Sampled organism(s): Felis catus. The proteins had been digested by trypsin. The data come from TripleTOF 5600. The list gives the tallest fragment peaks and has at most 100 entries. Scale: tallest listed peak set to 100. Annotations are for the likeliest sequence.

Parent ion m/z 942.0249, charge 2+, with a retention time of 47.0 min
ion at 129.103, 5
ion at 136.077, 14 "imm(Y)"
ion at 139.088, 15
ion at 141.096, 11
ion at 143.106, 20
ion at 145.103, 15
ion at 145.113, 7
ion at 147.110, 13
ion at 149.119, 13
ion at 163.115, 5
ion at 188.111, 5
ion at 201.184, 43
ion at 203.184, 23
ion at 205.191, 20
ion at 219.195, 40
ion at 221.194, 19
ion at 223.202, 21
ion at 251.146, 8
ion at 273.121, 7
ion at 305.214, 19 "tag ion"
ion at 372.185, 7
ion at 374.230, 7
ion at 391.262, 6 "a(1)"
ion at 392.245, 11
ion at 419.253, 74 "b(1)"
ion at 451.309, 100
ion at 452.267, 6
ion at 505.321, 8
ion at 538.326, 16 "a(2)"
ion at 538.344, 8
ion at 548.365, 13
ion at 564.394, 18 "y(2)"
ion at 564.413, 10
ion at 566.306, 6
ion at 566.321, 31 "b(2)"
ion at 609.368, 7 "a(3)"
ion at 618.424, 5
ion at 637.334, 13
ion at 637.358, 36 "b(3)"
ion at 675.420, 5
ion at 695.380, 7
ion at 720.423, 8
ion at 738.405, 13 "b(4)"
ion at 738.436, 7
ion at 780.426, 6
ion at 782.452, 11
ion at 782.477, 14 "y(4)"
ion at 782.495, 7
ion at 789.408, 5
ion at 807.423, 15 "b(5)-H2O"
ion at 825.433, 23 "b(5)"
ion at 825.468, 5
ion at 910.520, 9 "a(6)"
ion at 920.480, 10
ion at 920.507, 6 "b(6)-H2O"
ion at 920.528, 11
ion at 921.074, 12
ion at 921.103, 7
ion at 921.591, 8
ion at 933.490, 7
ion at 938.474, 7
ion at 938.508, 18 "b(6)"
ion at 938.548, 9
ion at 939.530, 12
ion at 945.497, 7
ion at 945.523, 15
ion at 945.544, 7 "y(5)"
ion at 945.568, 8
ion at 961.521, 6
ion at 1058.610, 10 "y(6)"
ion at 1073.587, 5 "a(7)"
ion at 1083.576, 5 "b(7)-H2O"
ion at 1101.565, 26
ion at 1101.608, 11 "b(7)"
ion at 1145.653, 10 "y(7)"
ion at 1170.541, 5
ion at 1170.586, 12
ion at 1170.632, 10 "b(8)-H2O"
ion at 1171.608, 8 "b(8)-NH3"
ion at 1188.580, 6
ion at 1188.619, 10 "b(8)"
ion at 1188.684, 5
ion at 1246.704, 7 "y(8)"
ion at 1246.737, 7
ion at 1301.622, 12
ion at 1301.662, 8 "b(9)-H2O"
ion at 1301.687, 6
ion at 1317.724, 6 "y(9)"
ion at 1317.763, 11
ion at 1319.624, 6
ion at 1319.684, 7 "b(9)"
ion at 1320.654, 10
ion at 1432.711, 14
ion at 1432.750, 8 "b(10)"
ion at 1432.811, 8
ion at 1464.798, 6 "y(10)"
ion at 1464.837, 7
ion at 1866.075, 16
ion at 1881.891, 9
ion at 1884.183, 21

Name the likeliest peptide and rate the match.
[iTRAQ8plex]-NFATSLYSMIK[iTRAQ8plex] - 0.99

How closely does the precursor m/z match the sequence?
With a calculated m/z of 942.0315, the error comes to -7.0 ppm.

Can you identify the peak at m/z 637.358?
The peak at m/z 637.358 is assigned to b(3), which represents the first 3 residues (NFA), charge 1+.

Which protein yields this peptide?
Annexin (ANXA5, A0ABI7XV86), residues 293 to 303.